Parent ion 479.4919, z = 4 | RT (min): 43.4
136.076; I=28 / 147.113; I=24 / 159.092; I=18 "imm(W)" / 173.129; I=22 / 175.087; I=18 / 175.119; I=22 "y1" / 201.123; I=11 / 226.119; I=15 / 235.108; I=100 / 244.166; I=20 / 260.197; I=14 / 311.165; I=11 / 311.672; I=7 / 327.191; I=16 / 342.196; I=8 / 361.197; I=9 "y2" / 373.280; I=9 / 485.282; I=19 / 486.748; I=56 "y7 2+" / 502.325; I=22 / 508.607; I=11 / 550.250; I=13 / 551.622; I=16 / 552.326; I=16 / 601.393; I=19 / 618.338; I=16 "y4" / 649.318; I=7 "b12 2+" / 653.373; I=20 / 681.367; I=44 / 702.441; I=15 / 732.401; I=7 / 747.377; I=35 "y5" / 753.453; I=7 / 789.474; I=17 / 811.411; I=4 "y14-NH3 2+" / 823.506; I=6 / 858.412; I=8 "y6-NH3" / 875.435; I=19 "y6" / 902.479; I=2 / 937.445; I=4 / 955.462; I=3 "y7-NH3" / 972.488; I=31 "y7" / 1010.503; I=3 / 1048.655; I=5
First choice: EFEGRGGPLPQEEKWR
Reliability: high, 90%
Other contenders: none in contention
Modified residues: none; Calculated monoisotopic mass: 1913.9384 Da; Matched intensity: 29%; Bonds covered: 6 of 15; Protein: pre-mRNA 3' end processing protein WDR33 (Wdr33, Q8K4P0); Residues: 1024-1039; Measured neutral mass: 1913.938 Da; Order not shown by the fragments: E1-L9, E13-K14
Likely interfering peptide: YKEEVSTVELIK, charge 3, m/z 479.93; its peaks: y1 147.113, y2 260.197, y3 373.280, y4 502.325, b4 550.250, y5 601.393, y6 702.441, y7 789.474

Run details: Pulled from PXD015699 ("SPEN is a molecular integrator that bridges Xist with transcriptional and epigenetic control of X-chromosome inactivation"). The sample under study is from Mus musculus. Recorded for this sample: material: nuclear extract; extract: GFP-trap immunoprecipitate. The digesting enzyme was trypsin. Acquisition details: instrument Q Exactive HF-X, fragmentation HCD.